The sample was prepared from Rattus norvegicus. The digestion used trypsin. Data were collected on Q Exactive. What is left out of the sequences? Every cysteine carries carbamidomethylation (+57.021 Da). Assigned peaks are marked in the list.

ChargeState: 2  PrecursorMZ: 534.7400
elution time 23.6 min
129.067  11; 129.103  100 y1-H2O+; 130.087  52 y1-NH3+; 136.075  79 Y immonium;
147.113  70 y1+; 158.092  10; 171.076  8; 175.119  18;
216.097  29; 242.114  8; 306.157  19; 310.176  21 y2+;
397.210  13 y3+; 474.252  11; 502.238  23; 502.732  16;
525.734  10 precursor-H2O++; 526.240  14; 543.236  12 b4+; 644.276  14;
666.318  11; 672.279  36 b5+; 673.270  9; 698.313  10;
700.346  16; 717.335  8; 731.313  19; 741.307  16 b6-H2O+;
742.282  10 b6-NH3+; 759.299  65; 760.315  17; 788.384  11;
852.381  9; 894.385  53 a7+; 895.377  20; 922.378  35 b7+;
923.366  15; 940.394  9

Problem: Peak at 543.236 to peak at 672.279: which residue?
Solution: The spacing comes out at 129.043. That corresponds to glutamate (E), residue mass 129.043.

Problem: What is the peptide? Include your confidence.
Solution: RPCEESYK - 99%

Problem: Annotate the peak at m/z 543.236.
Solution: The m/z 543.236 peak is b4+, meaning the first 4 residues (RPCE), charge 1+.

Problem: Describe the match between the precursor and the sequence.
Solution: Taking 534.7426 as the calculated m/z, the error equals -4.8 ppm.

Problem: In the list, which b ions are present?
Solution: b4, b5 and b7.

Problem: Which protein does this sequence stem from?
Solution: NAD(P)(+)--arginine ADP-ribosyltransferase (Art3, A0A8I6A9H4), residues 210 to 217; the same sequence is also encoded elsewhere (other genes: 1).